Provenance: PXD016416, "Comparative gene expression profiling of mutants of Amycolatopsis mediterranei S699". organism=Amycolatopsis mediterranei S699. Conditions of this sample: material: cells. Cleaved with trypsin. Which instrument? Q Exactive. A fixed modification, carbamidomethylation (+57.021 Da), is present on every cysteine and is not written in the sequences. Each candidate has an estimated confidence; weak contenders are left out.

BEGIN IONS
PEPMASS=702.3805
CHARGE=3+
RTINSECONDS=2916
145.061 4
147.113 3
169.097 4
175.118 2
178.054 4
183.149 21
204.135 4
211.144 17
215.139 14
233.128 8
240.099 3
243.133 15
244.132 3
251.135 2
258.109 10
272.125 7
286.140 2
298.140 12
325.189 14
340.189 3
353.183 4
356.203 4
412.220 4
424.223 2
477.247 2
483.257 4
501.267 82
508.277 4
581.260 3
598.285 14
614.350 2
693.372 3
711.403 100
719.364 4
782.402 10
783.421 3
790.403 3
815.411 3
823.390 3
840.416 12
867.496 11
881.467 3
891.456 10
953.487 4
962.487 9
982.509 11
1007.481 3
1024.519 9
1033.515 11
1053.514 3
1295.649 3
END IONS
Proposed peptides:
1. LEPINSGEIAVDGVPLPAEGK [good, 90%]
Modifications: none
Error: +6.9 ppm
Backbone bonds with an ion: 13 of 20
Observed mass: 2104.120 Da
Fragment assignments:
internal SG	145.061
y1+	147.113
internal PA	169.097
internal PI-CO	183.149
y2+	204.135
internal PI	211.144
a2+	215.139
b2+	243.133
y5++	251.135
internal VDG	272.125
internal AVD	286.140
internal PAE	298.140
internal PIN	325.189
b3+	340.189
y7++	356.203
internal PINS	412.220
y5-H2O+	483.257
y5+	501.267
internal PLPAE	508.277
internal PINSGE	598.285
y6+	614.350
y7+	711.403
b8-NH3+	823.390
b8+	840.416
y9+	867.496
b9+	953.487
y10+	982.509
b10+	1024.519
b13+	1295.649
Likely co-fragmented peptide: EQIAATASISAADR, 2+, precursor 702.36. Ions: y1+ 175.118, b2+ 258.109, y7+ 719.364, y8+ 790.403, y9+ 891.456, y10+ 962.487